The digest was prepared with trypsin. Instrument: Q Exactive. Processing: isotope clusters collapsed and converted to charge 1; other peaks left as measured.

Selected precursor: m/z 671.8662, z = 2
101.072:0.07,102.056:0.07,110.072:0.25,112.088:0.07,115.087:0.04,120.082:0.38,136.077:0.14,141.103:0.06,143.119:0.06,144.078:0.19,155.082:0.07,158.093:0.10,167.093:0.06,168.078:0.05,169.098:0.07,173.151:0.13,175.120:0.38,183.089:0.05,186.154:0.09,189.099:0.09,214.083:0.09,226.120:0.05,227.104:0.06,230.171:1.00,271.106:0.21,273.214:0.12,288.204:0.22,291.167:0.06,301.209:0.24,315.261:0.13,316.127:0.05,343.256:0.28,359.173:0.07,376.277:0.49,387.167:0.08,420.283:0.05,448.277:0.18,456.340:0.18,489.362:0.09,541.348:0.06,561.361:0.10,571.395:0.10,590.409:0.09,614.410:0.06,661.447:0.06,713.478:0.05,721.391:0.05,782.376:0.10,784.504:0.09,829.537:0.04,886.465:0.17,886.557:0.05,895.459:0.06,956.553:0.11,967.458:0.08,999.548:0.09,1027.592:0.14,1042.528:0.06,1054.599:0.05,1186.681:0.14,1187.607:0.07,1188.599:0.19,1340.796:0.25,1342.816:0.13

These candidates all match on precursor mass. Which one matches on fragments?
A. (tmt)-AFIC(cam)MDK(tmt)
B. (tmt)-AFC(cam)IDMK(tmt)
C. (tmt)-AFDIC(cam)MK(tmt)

A, peptide (tmt)-AFIC(cam)MDK(tmt).

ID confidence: firm
Peak assignments:
| m/z | ion |
|---|---|
| 230.171 | whole tag |
| 376.277 | y1 |
| 120.082 | immonium F |
| 301.209 | b1 |
| 448.277 | b2 |
| 273.214 | a1 |
| 782.376 | y4 |
| 561.361 | b3 |
| 967.458 | b6 |
| 1042.528 | y6 |
| 895.459 | y5 |
| 420.283 | a2 |
| 721.391 | b4 |